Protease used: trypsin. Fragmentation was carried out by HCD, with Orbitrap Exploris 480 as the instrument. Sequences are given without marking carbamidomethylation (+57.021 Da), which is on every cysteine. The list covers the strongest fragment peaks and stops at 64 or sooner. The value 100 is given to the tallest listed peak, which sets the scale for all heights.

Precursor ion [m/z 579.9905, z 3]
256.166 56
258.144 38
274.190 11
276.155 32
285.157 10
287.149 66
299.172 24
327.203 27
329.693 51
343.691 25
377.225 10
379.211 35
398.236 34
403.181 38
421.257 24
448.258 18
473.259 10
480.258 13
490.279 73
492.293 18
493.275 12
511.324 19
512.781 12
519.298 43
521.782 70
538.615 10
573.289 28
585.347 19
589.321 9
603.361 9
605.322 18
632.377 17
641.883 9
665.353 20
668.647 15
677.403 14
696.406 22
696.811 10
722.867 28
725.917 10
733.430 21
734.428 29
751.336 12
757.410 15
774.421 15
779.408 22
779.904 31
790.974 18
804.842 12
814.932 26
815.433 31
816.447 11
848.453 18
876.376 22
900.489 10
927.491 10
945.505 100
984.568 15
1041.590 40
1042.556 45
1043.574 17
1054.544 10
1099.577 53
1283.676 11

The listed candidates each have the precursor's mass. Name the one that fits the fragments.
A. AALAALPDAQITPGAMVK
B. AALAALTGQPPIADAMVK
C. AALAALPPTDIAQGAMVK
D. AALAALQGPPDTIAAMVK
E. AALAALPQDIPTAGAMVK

Chosen: D (AALAALQGPPDTIAAMVK). Matched b and y ions by option: 6 for A, 6 for B, 6 for C, 16 for D and 7 for E.

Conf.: confident, 99%
Peak assignments: y9+ (945.51), y10++ (521.78), b3+ (256.17), y11+ (1099.58), y10+ (1042.56), y5+ (519.30), b5+ (398.24), b4+ (327.20), internal LQG (299.17), b8+ (696.41), y7+ (733.43), b6+ (511.32), y12-H2O++ (605.32), y8+ (848.45), y4+ (448.26), y6+ (632.38), y10-H2O++ (512.78), y9-H2O+ (927.49), y9++ (473.26), y3+ (377.23)
Probable co-eluting peptide: HGAHLGIALDGDADRLIVVDEK (4+), giving y2+ (276.16), b4+ (403.18), b6+ (573.29), y5+ (589.32), b8+ (757.41)